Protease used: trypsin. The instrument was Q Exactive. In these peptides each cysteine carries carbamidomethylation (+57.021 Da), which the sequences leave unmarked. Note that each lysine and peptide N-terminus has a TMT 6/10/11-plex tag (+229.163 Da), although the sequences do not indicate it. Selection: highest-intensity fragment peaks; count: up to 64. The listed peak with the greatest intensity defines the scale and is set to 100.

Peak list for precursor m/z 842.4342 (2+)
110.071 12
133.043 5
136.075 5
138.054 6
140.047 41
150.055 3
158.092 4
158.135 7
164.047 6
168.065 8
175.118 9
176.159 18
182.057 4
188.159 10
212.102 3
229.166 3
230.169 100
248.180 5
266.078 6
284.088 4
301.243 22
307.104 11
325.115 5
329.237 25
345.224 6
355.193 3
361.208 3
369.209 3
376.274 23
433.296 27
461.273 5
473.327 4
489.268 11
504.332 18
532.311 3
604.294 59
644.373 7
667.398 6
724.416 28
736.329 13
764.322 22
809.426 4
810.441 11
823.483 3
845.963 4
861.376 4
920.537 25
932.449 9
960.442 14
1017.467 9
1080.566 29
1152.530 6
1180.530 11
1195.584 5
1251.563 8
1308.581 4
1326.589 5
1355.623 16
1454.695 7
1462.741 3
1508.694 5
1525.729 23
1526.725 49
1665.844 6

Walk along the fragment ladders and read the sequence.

The neutral mass of the precursor (m/z 842.4342, 2+) is 1682.854 Da.

y series, C-terminal residue first, counted from water plus a proton (19.018):
y1 376.274: +357.256 = K(+229.16)
y2 433.296: +57.022 = G
y3 504.332: +71.036 = A
y4 667.398: +163.066 = Y
y5 724.416: +57.018 = G
y6 823.483: +99.067 = V
y7 920.537: +97.054 = P
y8 1080.566: +160.029 = C(+57.02)
y9 1195.584: +115.018 = D
y10 1355.623: +160.039 = C(+57.02)
Between the last y ion and the whole peptide (MH+): 328.24 = V with the terminal +229.16

Here is the b series, read from the N-terminus and starting from a proton (1.007):
b1 329.237: +328.230 = V with the terminal +229.16
b2 489.268: +160.031 = C(+57.02)
b3 604.294: +115.026 = D
b4 764.322: +160.028 = C(+57.02)
b5 861.376: +97.054 = P
b6 960.442: +99.066 = V
b7 1017.467: +57.025 = G
b8 1180.530: +163.063 = Y
b9 1251.563: +71.033 = A
b10 1308.581: +57.018 = G
The gap from the last b ion to the whole peptide (MH+, less water) is 357.27, which corresponds to K(+229.16)

The peptide assignment is VCDCPVGYAGK, for which the calculated mass is 1682.853 Da.

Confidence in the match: 0.99
Peak assignments: 376.274 = y1 | 433.296 = y2 | 504.332 = y3 | 667.398 = y4 | 724.416 = y5 | 823.483 = y6 | 920.537 = y7 | 1080.566 = y8 | 1195.584 = y9 | 1355.623 = y10 | 329.237 = b1 | 489.268 = b2 | 604.294 = b3 | 764.322 = b4 | 861.376 = b5 | 960.442 = b6 | 1017.467 = b7 | 1180.530 = b8 | 1251.563 = b9 | 1308.581 = b10 | 301.243 = a1 | 461.273 = a2 | 736.329 = a4 | 932.449 = a6 | 1152.530 = a8 | 133.043 = imm C(cam) | 136.075 = imm Y | 230.169 = intact tag